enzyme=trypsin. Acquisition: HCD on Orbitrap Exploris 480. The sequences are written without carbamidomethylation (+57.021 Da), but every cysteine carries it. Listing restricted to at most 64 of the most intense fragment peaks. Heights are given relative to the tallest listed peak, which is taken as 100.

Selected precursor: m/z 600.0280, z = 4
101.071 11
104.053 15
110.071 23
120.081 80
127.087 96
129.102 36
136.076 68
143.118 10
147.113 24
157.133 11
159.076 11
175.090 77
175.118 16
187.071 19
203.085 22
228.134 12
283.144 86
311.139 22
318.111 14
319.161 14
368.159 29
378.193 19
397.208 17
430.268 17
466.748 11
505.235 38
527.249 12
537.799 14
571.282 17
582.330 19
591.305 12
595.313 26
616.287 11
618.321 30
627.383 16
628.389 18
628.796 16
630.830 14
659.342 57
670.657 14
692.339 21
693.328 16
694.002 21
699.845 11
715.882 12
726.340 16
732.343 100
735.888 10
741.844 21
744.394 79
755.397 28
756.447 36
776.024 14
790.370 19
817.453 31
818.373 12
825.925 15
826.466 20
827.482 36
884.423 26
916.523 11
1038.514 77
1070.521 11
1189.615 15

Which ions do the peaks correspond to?
y(1) 175.118 | y(5) 505.235 | y(6) 618.321 | y(7) 2+ 378.193 | y(8) 884.423 | y(10) 1070.521 | y(11) 2+ 571.282 | y(12) 2+ 628.796 | y(14) 2+ 741.844 | y(15) 2+ 790.370 | y(15) 3+ 527.249 | y(19) 3+ 694.002 | y(20) 3+ 732.343 | y(21) 3+ 776.024 | b(2) 203.085 | b(3) 318.111 | a(2) 175.090 | imm M 104.053 | imm H 110.071

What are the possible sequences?
AMDALRCPPEDASVEHLSGGER (very likely, 95%)
Further peaks fit a co-eluting peptide: FYGLGADGTVGANKNSVK, charge 3, m/z 599.98; its peaks: y(1) 147.113 | b(2) 311.139 | b(3) 368.159 | y(8) 817.453 | y(9) 916.523 | y(12) 1189.615